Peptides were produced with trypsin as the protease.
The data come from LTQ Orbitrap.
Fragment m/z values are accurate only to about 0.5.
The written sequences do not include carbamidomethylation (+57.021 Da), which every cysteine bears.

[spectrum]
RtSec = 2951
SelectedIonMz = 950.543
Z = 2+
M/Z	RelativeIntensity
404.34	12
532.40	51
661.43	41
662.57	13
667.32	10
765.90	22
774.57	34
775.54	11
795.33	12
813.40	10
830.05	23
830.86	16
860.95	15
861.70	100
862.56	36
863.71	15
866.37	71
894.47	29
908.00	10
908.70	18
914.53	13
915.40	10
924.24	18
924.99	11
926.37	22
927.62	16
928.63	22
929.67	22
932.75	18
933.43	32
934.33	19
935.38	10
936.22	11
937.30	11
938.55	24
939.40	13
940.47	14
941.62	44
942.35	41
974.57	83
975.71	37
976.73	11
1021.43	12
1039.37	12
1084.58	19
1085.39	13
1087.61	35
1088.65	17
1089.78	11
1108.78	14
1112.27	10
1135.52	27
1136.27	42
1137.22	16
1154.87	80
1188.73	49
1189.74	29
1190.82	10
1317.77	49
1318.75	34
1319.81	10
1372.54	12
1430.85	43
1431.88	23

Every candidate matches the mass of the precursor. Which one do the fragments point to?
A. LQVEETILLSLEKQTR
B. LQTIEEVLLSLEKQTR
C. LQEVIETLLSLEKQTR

C, namely LQEVIETLLSLEKQTR. Matched fragment ions of the b and y series: 14 for A, 13 for B and 17 for C.

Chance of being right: 99%
Labelled peaks: 861.70 (y7); 974.57 (y8); 532.40 (y4); 1317.77 (y11); 1188.73 (y10); 941.62 (precursor-H2O++); 1430.85 (y12); 661.43 (y5); 975.71 (y8 isotope); 862.56 (y7 isotope); 1087.61 (y9); 1318.75 (y11 isotope); 774.57 (y6); 1189.74 (y10 isotope); 1431.88 (y12 isotope); 830.05 (y14++); 1088.65 (y9 isotope); 662.57 (y5 isotope); 404.34 (y3); 775.54 (y6 isotope); 813.40 (b7)